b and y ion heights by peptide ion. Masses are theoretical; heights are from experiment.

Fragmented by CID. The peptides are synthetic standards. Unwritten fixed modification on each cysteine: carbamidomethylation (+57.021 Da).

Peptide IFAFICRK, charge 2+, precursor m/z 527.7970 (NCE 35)
794.434,100.0 "y6"
397.721,91.0 "y6^2"
471.255,84.0 "y7^2"
723.397,49.0 "y5"
576.329,37.0 "y4"
261.160,36.0 "b2"
463.245,29.0 "y3"
332.197,23.0 "b3"
479.265,12.0 "b4"
362.202,8.0 "y5^2"
941.503,7.0 "y7"
908.481,6.0 "b7"
303.214,4.0 "y2"
288.668,3.0 "y4^2"
592.349,3.0 "b5"
454.744,2.0 "b7^2"

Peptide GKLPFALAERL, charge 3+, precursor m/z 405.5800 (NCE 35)
364.229,100.0 "b7^2"
488.283,70.0 "y4"
301.187,64.0 "y5^2"
417.246,32.0 "y3"
614.366,32.0 "b6"
396.261,30.0 "b4"
307.687,21.0 "b6^2"
542.319,20.0 "b10^2"
244.645,15.0 "y4^2"
601.367,15.0 "y5"
543.329,11.0 "b5"
299.208,10.0 "b3"
336.706,9.0 "y6^2"
515.308,9.0 "y9^2"
399.747,7.0 "b8^2"
579.356,7.0 "y10^2"
727.450,6.0 "b7"
186.124,5.0 "b2"
288.203,4.0 "y2"
458.766,3.0 "y8^2"
672.404,3.0 "y6"
198.634,2.0 "b4^2"
272.168,2.0 "b5^2"
464.269,2.0 "b9^2"

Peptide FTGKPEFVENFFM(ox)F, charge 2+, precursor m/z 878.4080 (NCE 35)
795.869,100.0 "b13^2"
1443.694,94.0 "b12"
1296.626,90.0 "b11"
906.472,85.0 "b8"
850.344,75.0 "y6"
1322.576,71.0 "y10"
1035.515,65.0 "b9"
807.404,55.0 "b7"
1149.557,49.0 "b10"
722.351,42.0 "b12^2"
460.190,39.0 "y3"
721.301,38.0 "y5"
754.350,38.0 "y12^2"
313.122,37.0 "y2"
660.335,32.0 "b6"
949.412,31.0 "y7"
607.258,22.0 "y4"
1096.481,22.0 "y8"
434.240,14.0 "b4"
648.817,10.0 "b11^2"
1507.693,7.0 "y12"
804.874,6.0 "y13^2"
249.123,2.0 "b2"
531.293,2.0 "b5"
575.282,2.0 "b10^2"
1225.523,2.0 "y9"

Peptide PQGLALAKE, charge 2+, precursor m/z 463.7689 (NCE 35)
701.419,100.0 "y7"
651.382,59.0 "b7"
226.119,42.0 "b2"
580.345,27.0 "b6"
276.155,26.0 "y2"
347.193,22.0 "y3"
531.314,22.0 "y5"
779.477,16.0 "b8"
396.224,14.0 "b4"
829.478,12.0 "y8"
283.140,11.0 "b3"
148.060,7.0 "y1"
390.242,7.0 "b8^2"
644.398,6.0 "y6"
415.243,4.0 "y8^2"
467.261,3.0 "b5"
351.213,2.0 "y7^2"

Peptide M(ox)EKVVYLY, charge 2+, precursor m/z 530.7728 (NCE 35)
879.464,100.0 "b7"
440.236,75.0 "b7^2"
766.380,51.0 "b6"
182.081,35.0 "y1"
295.165,24.0 "y2"
603.317,20.0 "b5"
458.229,16.0 "y3"
383.694,11.0 "b6^2"
277.085,8.0 "b2"
457.255,8.0 "y7^2"
504.249,7.0 "b4"
784.460,3.0 "y6"
913.503,3.0 "y7"
405.180,2.0 "b3"
557.297,2.0 "y4"
656.365,2.0 "y5"

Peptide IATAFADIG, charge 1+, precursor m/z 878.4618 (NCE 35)
803.430,100.0 "b8"
690.346,29.0 "b7"
575.319,7.0 "b6"
504.282,5.0 "b5"
694.341,4.0 "y7"
522.256,2.0 "y5"
593.293,2.0 "y6"
765.378,1.0 "y8"

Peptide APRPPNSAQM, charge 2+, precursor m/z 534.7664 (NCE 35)
460.241,100.0 "b9^2"
791.416,33.0 "b8"
396.212,15.0 "b8^2"
744.334,13.0 "y7"
260.156,12.0 "b5^2"
325.198,12.0 "b3"
278.117,8.0 "y2"
919.474,8.0 "b9"
633.347,6.0 "b6"
720.379,6.0 "b7"
499.248,4.0 "y9^2"
360.693,3.0 "b7^2"
436.186,2.0 "y4"
450.721,2.0 "y8^2"
900.436,2.0 "y8"
349.154,1.0 "y3"

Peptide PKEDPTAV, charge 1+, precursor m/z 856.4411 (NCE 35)
739.362,100.0 "b7"
470.225,88.0 "b4"
387.224,26.0 "y4"
668.325,14.0 "b6"
355.198,8.0 "b3"
502.251,8.0 "y5"
759.388,6.0 "y7"
631.293,4.0 "y6"
567.277,3.0 "b5"

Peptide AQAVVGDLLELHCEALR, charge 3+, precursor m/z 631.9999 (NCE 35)
847.948,100.0 "y15^2"
762.896,63.0 "y13^2"
812.430,50.0 "y14^2"
713.361,28.0 "y12^2"
271.140,12.0 "b3"
200.103,9.0 "b2"
370.208,8.0 "b4"
469.277,6.0 "b5"
684.851,5.0 "y11^2"
514.253,4.0 "y8^2"
623.843,3.0 "b12^2"
570.795,2.0 "y9^2"
867.493,2.0 "b9"
324.660,1.0 "y5^2"
526.298,1.0 "b6"

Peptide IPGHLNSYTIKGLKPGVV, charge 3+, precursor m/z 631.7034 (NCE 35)
669.429,100.0 "y7"
841.983,100.0 "y16^2"
744.943,66.6 "y14^2"
587.863,55.5 "y11^2"
890.509,44.4 "y17^2"
371.229,33.3 "y4"
688.401,33.3 "y13^2"
797.524,33.3 "y8"
761.941,27.8 "b14^2"
888.512,27.8 "b17^2"
1096.579,27.8 "b10"
405.224,22.2 "b4"
697.893,22.2 "b13^2"
813.472,22.2 "y15^2"
983.495,22.2 "b9"
399.266,11.1 "y8^2"
455.808,11.1 "y9^2"
499.324,11.1 "y5"
548.793,11.1 "b10^2"
612.408,11.1 "y6"
641.351,11.1 "b12^2"
506.332,5.6 "y10^2"
518.309,5.6 "b5"
882.447,5.6 "b8"

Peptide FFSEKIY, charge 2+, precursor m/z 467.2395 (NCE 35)
639.314,100.0 "b5"
295.144,42.0 "b2"
752.398,21.0 "b6"
182.081,12.0 "y1"
786.403,4.0 "y6"
376.703,3.0 "b6^2"
382.176,3.0 "b3"
423.260,3.0 "y3"
552.303,3.0 "y4"
393.705,1.0 "y6^2"

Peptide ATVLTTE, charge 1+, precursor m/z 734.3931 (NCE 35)
486.292,100.0 "b5"
587.340,73.5 "b6"
385.245,53.1 "b4"
463.240,40.8 "y4"
562.308,30.6 "y5"
350.156,16.3 "y3"
272.160,10.2 "b3"
249.108,8.2 "y2"

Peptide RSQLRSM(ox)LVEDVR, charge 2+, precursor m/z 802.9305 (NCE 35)
728.416,100.0 "b6"
724.880,92.3 "y12^2"
274.187,69.2 "y2"
1331.674,61.5 "b11"
666.340,23.1 "b11^2"
1216.647,23.1 "b10"
389.214,15.4 "y3"
715.875,15.4 "b12^2"

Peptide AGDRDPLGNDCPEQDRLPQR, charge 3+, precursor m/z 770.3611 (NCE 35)
649.817,100.0 "y10^2"
897.931,75.0 "y15^2"
1011.449,48.0 "b10"
515.221,29.0 "b5"
898.884,24.0 "b16^2"
335.211,16.0 "y5^2"
1067.982,10.0 "b19^2"
400.194,9.0 "b4"
955.445,9.0 "y16^2"
456.754,7.0 "y7^2"
669.415,6.0 "y5"
513.314,5.0 "y4"
569.802,5.0 "y9^2"
725.358,5.0 "b7"
792.863,5.0 "y13^2"
1640.661,5.0 "b15"
707.331,4.0 "y11^2"
896.422,3.0 "b9"
1171.480,3.0 "b11"
506.228,2.0 "b10^2"
699.291,2.0 "b13^2"
849.405,2.0 "y14^2"
1397.575,2.0 "b13"
521.275,1.0 "y8^2"
612.274,1.0 "b6"
634.770,1.0 "b12^2"
764.352,1.0 "y12^2"
782.379,1.0 "b8"
912.501,1.0 "y7"